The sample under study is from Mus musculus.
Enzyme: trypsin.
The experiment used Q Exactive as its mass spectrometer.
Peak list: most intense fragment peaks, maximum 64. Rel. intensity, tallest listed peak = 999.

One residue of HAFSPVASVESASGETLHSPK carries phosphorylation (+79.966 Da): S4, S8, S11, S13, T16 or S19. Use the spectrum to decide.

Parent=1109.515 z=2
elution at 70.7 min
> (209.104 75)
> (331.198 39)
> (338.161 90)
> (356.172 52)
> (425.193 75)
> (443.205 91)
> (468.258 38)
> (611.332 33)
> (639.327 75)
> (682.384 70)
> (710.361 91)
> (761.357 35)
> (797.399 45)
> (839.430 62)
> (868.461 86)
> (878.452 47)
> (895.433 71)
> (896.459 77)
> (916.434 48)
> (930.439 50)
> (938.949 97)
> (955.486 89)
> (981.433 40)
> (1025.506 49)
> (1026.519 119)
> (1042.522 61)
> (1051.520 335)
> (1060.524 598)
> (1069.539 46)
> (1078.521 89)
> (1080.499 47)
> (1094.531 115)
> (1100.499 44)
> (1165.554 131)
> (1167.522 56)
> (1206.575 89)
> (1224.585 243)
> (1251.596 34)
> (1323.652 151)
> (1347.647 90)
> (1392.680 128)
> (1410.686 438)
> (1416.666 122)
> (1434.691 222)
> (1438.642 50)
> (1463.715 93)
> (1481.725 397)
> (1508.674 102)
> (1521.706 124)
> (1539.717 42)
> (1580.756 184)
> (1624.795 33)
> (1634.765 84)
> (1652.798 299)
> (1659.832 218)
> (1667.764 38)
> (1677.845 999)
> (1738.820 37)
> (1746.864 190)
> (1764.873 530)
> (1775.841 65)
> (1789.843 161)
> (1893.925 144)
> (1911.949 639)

The ion evidence from y9 at 955.486 and y10 at 1026.519 matches a modified S11 and not a modification on S13. Compatible with b8 at 797.399, b9 at 896.459 and b10 at 1025.506: S11. Not compatible: S8. S11 accounts for y8 at 868.461, y9 at 955.486 and y10 at 1026.519, which T16 cannot do. The location is S11: HAFSPVASVES[+79.9663]ASGETLHSPK.

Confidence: 0.99
Fragment assignments: 1677.845 y17-H3PO4, 1911.949 y19-H3PO4, 1060.524 p-H3PO4²⁺, 1764.873 y18-H3PO4, 1410.686 y14-H3PO4, 1481.725 y15-H3PO4, 1652.798 b17-H3PO4, 1224.585 y12-H3PO4, 1789.843 b18-H3PO4, 1323.652 y13-H3PO4, 1165.554 b12-H3PO4, 1026.519 y10, 1094.531 b11-H3PO4, 1508.674 y14, 938.949 b19-H3PO4²⁺, 443.205 b4, 710.361 b7, 338.161 b3-H2O, 955.486 y9, 868.461 y8, 896.459 b9, 209.104 b2, 425.193 b4-H2O, 639.327 b6, 895.433 b18-H3PO4²⁺, 682.384 y6, 1775.841 y17, 839.430 y17-H3PO4²⁺, 356.172 b3, 1438.642 b15-H3PO4, 1025.506 b10, 878.452 b9-H2O, 797.399 b8, 1100.499 p-H2O²⁺, 1539.717 b16-H3PO4, 331.198 y3, 468.258 y4, 611.332 a6